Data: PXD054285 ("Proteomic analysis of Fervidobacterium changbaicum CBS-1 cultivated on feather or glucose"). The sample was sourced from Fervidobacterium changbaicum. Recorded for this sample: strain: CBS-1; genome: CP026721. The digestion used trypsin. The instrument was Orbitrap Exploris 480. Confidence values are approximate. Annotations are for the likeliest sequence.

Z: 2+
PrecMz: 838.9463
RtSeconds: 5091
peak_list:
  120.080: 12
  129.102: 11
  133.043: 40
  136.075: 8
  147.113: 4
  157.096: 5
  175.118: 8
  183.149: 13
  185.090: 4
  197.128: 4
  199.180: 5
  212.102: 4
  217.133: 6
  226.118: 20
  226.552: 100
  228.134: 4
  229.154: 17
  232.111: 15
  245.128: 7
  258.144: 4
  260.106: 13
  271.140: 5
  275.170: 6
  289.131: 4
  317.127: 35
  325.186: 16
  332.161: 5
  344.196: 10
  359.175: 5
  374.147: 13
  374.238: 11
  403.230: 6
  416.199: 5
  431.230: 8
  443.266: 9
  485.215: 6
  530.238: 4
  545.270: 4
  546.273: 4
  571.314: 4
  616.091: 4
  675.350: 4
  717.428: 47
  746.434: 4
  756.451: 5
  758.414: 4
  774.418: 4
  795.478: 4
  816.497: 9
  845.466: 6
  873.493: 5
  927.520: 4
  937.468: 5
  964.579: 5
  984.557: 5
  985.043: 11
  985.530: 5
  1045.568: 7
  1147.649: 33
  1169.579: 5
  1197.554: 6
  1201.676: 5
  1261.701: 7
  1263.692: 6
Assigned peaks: y1 +K = 147.113, y2 +Q = 275.170, y3 +V = 374.238, y6 +PFV = 717.428, y7 +V = 816.497, y10 +PSF = 1147.649, y11 +N = 1261.701, b2 +GV = 157.096, b3 +C(cam) = 317.127, b4 +V = 416.199, b5 +N = 530.238, y2-NH3 = 258.144, a2 = 129.102, a3 = 289.131, PSF internal = 332.161, FVP internal = 344.196, VC(cam)V internal = 359.175, C(cam)VN internal = 374.147, PSFV internal = 431.230, VPFV internal = 443.266, PSFVPF internal = 675.350, immonium F = 120.080, immonium C(cam) = 133.043
Matches: {"GVC(cam)VNPSFVPFVVQK": "secure"}
PTMs: carbamidomethylation on C3 | Calculated monoisotopic mass: 1675.8756 Da | Mass error: +1.5 ppm | Share of listed intensity explained: 44% | Bonds covered: 9 of 14 | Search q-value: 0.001 | Protein match: Deoxyribose-phosphate aldolase (deoC, A0AAE6CE96) | Taxon: Fervidobacterium changbaicum